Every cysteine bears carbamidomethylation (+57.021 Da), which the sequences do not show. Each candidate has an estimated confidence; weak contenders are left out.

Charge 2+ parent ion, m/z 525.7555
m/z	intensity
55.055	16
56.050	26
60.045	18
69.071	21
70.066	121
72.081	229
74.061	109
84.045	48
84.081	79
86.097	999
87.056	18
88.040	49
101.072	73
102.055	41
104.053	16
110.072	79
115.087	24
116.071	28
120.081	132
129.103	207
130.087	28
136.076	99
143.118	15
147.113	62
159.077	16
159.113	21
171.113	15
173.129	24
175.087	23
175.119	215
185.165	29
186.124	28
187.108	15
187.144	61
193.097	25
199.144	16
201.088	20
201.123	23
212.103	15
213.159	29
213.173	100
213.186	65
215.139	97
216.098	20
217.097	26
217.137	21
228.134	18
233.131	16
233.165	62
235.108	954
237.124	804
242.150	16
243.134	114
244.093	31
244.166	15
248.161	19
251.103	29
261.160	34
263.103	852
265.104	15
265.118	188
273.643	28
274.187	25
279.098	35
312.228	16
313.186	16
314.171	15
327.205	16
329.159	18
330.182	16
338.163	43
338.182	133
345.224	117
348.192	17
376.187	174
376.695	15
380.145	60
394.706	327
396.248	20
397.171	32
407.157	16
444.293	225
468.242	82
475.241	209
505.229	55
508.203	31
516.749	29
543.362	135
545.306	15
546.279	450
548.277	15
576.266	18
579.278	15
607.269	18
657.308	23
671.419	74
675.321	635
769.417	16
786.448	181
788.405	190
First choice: DFIEAHYR
P(correct): 99%
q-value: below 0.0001 | Organism: Cryptococcus neoformans | Neutral mass: 1049.496 Da | Order taken from the database: none
Annotated peaks: y1 at 175.119 | y2 at 338.182 | y3 at 475.241 | y4 at 546.279 | y4++ at 273.643 | y5 at 675.321 | y5++ at 338.163 | y6 at 788.405 | y6++ at 394.706 | y7++ at 468.242 | b2 at 263.103 | b3 at 376.187 | b4 at 505.229 | b5 at 576.266 | y5-H2O at 657.308 | y5-H2O++ at 329.159 | a1 at 88.040 | a2 at 235.108 | a3 at 348.192 | precursor-H2O++ at 516.749 | int(EA) at 201.088 | int(IE-CO) at 215.139 | int(FI-CO) at 233.165 | int(IE) at 243.134 | int(FI) at 261.160 | int(IEA) at 314.171 | imm E-H2O at 84.045 | imm L/I at 86.097 | imm E at 102.055 | imm H at 110.072 | imm F at 120.081 | imm Y at 136.076
Likely also present: TYDQVVAVR [z=2] - b2 at 265.118 | y2 at 274.187 | y3 at 345.224 | b3 at 380.145 | y4 at 444.293 | b4 at 508.203 | y5 at 543.362 | b5 at 607.269 | y6 at 671.419 | y7 at 786.448

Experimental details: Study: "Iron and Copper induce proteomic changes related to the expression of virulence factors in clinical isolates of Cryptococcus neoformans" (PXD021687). Sample from Cryptococcus neoformans VNI. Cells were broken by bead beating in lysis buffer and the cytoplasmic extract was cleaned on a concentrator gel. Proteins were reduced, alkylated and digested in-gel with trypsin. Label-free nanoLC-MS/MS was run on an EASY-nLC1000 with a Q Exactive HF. Sample details: strain: clinical isolate 2807 (VNI); material: cytoplasmic protein extract of yeast cells; medium: minimal medium. Proteins were subjected to digestion with trypsin. Analysis was carried out on Q Exactive HF.